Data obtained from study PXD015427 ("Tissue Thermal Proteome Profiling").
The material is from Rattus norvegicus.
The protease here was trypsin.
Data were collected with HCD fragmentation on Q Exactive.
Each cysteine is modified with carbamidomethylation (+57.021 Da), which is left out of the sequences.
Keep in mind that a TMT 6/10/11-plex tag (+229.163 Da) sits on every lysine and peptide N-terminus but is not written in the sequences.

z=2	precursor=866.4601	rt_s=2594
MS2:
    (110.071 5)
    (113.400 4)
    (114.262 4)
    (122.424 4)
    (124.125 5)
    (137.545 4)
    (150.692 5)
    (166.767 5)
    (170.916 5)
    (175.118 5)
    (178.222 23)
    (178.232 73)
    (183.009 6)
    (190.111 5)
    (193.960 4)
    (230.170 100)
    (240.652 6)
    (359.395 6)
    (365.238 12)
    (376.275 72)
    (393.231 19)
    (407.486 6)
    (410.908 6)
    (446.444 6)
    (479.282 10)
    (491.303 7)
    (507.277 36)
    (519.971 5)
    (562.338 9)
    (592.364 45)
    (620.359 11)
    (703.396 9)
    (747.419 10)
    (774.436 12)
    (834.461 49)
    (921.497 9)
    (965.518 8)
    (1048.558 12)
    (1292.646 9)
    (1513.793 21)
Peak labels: [(376.275, "y1+ +K"), (491.303, "y2+ +D"), (562.338, "y3+ +A"), (747.419, "y5+ +NA"), (965.518, "y7+ +AF"), (393.231, "b1+ +Y"), (507.277, "b2+ +N"), (620.359, "b3+ +I"), (1048.558, "y8-CH4SO+"), (703.396, "b4-CH4SO+"), (774.436, "b5-CH4SO+"), (921.497, "b6-CH4SO+"), (1292.646, "b10-CH4SO+"), (365.238, "a1+"), (479.282, "a2+"), (592.364, "a3+"), (834.461, "precursor-CH4SO++"), (230.170, "cleaved tag")]
Best hit: YNIM(+15.99)AFNAADK, firm, 99%
Mods: oxidation on M4; Elemental formula: C72[13C]8H124N16[15N]2O22S; Calculated monoisotopic mass: 1730.9067 Da; Mass error: -0.6 ppm; Matched intensity: 67%; Taxon: Rattus norvegicus; Neutral mass: 1730.906 Da; Order taken from the database: A5-F6, N7-A8